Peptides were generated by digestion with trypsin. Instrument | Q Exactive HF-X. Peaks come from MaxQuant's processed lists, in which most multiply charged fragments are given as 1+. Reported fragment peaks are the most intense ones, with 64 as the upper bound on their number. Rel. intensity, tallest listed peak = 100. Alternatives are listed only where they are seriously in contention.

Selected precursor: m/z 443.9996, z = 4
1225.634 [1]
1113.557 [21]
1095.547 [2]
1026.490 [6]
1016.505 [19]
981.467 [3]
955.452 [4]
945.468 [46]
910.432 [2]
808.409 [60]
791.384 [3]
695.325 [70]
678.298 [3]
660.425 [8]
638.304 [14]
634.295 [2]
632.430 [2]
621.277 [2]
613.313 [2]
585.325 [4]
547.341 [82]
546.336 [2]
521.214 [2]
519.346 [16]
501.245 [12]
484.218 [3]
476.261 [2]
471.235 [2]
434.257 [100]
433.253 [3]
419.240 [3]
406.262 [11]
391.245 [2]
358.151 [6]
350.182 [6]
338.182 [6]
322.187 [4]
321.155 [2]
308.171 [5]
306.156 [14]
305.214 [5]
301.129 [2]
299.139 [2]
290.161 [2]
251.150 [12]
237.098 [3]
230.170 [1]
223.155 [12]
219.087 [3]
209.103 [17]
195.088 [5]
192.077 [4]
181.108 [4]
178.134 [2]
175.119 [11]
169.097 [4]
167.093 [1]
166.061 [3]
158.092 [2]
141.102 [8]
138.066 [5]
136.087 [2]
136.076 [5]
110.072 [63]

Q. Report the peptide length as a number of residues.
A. Length: 12 residues.

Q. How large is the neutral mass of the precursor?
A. The expression (m/z − 1.00728) × 4 evaluates to 1771.969 Da.

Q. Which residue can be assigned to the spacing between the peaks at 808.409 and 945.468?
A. Measured gap 137.059 versus residue mass 137.059: a match to histidine (H).

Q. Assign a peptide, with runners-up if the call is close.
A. (+304.21)-ELLPAHLGHYYR (99%)

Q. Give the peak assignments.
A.
y1 +R: 175.12
y2 +Y: 338.18
y3 +Y: 501.25
y4 +H: 638.30
y5 +G: 695.33
y6 +L: 808.41
y7 +H: 945.47
y8 +A: 1016.51
y9 +P: 1113.56
b1 +(+304.21)-E: 434.26
b2 +L: 547.34
b3 +L: 660.43
y1-NH3: 158.09
y2-NH3: 321.16
y3-NH3: 484.22
y4-NH3: 621.28
y5-NH3: 678.30
y6-NH3: 791.38
a1: 406.26
a2: 519.35
a3: 632.43
int. PA-CO: 141.10
int. GH-CO: 167.09
int. PA: 169.10
int. AH-CO: 181.11
int. GH: 195.09
int. AH: 209.10
int. HL-CO: 223.16
int. HL: 251.15
int. HY: 301.13
int. PAH: 306.16
int. HLG: 308.17
int. AHL: 322.19
int. GHY: 358.15
int. LPAH: 419.24
int. LGHY: 471.24
int. PAHLG: 476.26
int. GHYY: 521.21
immonium H: 110.07
immonium Y: 136.08
whole tag: 305.21

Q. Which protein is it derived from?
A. Carbonic anhydrase (CA14, A0A9F2RD31), residues 202 to 213.

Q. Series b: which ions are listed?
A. b1, b2 and b3.